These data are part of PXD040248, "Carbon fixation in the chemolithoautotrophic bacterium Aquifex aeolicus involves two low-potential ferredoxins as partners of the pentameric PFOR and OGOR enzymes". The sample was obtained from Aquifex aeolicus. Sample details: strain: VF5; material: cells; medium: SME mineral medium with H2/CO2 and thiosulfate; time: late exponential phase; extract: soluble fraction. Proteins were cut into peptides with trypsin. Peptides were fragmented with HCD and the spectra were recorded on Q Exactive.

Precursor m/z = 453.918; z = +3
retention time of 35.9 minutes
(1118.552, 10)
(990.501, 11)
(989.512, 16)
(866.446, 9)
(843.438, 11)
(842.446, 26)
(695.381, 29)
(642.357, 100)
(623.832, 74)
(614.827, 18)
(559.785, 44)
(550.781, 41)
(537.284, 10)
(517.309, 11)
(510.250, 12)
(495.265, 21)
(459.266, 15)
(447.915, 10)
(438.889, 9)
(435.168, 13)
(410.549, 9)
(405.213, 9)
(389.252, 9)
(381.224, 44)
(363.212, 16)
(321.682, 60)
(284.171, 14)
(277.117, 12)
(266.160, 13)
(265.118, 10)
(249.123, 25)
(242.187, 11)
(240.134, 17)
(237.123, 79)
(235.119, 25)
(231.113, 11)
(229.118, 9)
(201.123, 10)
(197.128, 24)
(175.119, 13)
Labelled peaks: y2 +HK 284.171 | y3 +P 381.224 | y6 +GKE 695.381 | y7 +F 842.446 | y8 +F 989.512 | y8++ 495.265 | y9 +E 1118.552 | y9++ 559.785 | y10++ +K 623.832 | b2 +IK 242.187 | y2-H2O 266.160 | y3-H2O 363.212 | y9-H2O++ 550.781 | y10-H2O++ 614.827 | p-H2O+++ 447.915 | internal-KEF 405.213
Interpretation: IKEFFGKEPHK
Chance of being right: 99%
Close rivals: none
Elemental formula: C65H98N16O16
Matched intensity: 43%
Cleavages seen: 7 of 10
Organism: Aquifex aeolicus
Order taken from the database: G6-E8, H10-K11